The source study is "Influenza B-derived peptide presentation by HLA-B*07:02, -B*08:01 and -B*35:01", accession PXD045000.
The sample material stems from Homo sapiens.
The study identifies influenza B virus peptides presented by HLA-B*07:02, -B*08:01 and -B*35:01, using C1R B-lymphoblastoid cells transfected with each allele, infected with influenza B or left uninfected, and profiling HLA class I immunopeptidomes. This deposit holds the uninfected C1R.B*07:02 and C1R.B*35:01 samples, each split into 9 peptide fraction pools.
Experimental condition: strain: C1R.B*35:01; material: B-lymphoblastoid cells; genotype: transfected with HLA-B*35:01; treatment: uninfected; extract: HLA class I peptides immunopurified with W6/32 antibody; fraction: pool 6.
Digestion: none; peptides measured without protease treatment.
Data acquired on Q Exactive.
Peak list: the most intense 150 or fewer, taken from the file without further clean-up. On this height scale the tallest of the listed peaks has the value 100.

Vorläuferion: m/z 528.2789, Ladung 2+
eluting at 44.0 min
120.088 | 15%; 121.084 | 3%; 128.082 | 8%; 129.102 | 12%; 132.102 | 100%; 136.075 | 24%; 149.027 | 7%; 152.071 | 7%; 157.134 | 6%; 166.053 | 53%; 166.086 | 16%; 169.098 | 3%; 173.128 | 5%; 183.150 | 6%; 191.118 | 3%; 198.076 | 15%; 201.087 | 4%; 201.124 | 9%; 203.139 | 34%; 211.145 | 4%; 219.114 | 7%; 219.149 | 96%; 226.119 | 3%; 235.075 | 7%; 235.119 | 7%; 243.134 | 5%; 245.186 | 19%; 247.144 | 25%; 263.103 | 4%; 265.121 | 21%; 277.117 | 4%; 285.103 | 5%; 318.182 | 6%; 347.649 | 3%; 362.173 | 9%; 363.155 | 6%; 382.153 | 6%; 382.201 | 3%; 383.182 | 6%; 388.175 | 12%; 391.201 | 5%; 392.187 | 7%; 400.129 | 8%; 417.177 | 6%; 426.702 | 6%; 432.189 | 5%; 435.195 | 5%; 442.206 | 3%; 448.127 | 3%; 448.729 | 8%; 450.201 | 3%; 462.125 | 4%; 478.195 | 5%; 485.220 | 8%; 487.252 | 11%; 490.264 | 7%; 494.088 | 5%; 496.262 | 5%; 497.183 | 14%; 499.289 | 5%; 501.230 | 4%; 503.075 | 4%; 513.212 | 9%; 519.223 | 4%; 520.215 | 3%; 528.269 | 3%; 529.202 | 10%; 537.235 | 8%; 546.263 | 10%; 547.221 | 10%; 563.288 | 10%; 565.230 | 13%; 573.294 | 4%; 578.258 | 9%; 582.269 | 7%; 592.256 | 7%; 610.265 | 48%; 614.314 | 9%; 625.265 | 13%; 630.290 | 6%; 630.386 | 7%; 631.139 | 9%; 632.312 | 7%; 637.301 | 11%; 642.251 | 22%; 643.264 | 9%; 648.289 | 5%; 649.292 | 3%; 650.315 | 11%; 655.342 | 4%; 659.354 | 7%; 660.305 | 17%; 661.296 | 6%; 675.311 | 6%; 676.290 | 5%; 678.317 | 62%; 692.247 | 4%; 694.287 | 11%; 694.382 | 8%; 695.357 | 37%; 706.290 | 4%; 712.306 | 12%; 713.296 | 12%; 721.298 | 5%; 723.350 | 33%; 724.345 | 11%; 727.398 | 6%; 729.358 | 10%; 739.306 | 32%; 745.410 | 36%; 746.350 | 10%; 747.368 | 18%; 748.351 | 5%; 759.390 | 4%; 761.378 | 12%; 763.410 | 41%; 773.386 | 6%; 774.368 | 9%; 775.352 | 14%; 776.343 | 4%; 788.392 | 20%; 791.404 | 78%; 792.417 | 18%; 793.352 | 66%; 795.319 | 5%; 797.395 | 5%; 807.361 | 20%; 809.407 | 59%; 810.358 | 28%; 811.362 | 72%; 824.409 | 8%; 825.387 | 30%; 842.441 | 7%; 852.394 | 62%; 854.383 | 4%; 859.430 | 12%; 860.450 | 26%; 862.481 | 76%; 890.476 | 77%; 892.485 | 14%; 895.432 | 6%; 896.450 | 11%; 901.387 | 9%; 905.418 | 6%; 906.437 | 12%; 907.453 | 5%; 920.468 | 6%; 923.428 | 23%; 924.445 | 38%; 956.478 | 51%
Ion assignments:
132.102	y1 +L
245.186	y2 +L
694.382	y6
809.407	y7 +D
956.478	y8 +F
247.144	b2 +VF
362.173	b3 +D
490.264	b4 +K
637.301	b5 +M[Oxidation]
811.362	b7 +SS
924.445	b8 +L
630.386	y6-CH4SO
745.410	y7-CH4SO
791.404	y7-H2O
747.368	b7-CH4SO
793.352	b7-H2O
860.450	b8-CH4SO
906.437	b8-H2O
219.149	a2
896.450	a8
391.201	internal FDK
435.195	internal M[Oxidation]SSL
450.201	internal KM[Oxidation]SS
478.195	internal DKM[Oxidation]S
Candidates:
* VFDKM[Oxidation]SSLL | 0.99
PTMs: oxidation on M5; Chemical formula: C47H78N10O15S; Precursor error: +6.0 ppm; Matched intensity: 33%; Bond coverage: 7 of 8; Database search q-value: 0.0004; Observed mass: 1054.543 Da